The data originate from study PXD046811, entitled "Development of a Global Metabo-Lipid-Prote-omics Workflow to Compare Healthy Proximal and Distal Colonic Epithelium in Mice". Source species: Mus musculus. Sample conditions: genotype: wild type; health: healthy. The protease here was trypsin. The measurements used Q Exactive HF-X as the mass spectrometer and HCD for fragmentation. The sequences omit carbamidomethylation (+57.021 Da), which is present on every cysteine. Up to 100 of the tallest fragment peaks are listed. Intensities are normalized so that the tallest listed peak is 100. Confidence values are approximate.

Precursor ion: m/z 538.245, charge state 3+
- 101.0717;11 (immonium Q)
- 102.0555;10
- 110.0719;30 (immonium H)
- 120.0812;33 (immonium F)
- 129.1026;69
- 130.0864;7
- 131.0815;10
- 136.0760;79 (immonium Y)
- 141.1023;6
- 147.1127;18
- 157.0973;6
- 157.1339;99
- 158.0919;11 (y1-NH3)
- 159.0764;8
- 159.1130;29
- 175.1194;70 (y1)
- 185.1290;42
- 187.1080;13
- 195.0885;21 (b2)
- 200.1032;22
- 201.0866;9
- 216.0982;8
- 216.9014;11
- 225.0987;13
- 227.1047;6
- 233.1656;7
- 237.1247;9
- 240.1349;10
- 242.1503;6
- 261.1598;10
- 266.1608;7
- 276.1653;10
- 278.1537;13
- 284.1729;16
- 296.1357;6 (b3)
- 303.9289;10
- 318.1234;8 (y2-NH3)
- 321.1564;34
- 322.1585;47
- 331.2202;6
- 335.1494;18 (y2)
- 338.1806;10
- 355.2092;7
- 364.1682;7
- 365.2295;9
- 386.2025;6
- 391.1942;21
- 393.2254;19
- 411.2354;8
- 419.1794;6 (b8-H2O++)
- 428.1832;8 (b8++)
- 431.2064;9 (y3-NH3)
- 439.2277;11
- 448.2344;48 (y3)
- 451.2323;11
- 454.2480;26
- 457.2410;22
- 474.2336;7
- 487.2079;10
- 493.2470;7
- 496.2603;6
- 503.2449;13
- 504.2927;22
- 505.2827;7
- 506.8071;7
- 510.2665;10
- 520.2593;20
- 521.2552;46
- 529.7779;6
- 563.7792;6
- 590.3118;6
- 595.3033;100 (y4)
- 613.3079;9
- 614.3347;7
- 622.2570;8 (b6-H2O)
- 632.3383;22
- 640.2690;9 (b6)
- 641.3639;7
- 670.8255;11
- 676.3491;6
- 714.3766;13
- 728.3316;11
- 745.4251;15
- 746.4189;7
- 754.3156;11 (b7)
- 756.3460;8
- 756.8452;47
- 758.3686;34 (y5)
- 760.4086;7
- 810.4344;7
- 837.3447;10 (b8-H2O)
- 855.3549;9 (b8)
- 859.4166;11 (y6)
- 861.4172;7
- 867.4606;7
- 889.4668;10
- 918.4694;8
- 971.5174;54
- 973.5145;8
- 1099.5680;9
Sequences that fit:
#1 GHTQDTNTYFLCR (confidence 0.99)
Modifications: only the fixed ones
Theoretical neutral mass: 1611.7100 Da
Bonds covered: 9 of 12
Protein: FAD synthase (Flad1, Q8R123)
Organism: Mus musculus
Order taken from the database: G1-H2, Q4-T6